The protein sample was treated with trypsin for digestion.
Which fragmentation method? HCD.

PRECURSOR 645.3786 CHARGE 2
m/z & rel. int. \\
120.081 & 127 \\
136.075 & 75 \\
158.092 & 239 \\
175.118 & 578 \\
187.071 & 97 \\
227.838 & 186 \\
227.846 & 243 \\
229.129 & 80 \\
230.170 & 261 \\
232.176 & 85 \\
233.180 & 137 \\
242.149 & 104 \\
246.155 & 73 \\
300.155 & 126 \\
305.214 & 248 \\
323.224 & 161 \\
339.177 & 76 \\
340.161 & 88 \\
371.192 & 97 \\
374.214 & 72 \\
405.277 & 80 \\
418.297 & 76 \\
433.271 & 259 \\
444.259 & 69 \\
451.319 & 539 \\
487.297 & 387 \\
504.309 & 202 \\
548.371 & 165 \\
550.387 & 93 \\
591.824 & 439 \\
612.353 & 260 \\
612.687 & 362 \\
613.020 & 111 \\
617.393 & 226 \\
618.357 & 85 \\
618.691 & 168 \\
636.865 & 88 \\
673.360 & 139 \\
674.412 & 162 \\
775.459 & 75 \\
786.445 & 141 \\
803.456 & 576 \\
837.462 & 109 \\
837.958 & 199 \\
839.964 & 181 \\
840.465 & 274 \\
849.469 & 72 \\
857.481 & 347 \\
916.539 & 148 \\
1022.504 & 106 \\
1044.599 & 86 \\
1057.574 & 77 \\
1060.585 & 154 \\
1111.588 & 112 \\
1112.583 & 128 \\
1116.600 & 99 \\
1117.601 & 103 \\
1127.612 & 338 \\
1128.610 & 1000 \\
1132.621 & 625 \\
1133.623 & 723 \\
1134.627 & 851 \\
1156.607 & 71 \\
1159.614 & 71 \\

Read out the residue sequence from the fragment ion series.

The neutral mass of the precursor (m/z 645.3786, 2+) is 1288.743 Da.

y series, C-terminal residue first, counted from water plus a proton (19.018):
y1 175.118: +156.100 = R
y2 246.155: +71.037 = A
y3 374.214: +128.059 = Q
y4 487.297: +113.083 = L/I
y 673.360: +186.063 = tentatively W, or A + D, or E + G, order unknown
y 786.445: +113.085 = L/I
y 857.481: +71.036 = A
Delta (MH+ - last y): 432.27 = Q with the terminal +304.21

b ladder, read from the N-terminal end, beginning with a proton (1.007):
b1 433.271: +432.264 = Q with the terminal +304.21
b2 504.309: +71.038 = A
b3 617.393: +113.084 = L/I
b4 674.412: +57.019 = G
b5 803.456: +129.044 = E
b6 916.539: +113.083 = L/I
b7 1044.599: +128.060 = Q
Subtract the last b ion from the whole peptide (MH+, less water): 227.14 = tentatively A + R, or L/I + N, or Q + V, order unknown

The matching peptide is (+304.21)-QALGELQAR; 1288.742 Da is its calculated mass. The ladders do not distinguish L from I.

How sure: 99%
Ion assignments: 158.092: y(1)-NH3; 175.118: y(1); 229.129: y(2)-NH3; 242.149: int. ALG; 246.155: y(2); 300.155: int. LGE; 305.214: intact tag; 371.192: int. ELQ; 374.214: y(3); 405.277: a(1); 433.271: b(1); 487.297: y(4); 504.309: b(2); 617.393: b(3); 636.865: precursor-NH3²⁺; 673.360: y(6); 674.412: b(4); 775.459: a(5); 786.445: y(7); 803.456: b(5); 857.481: y(8); 916.539: b(6); 1044.599: b(7)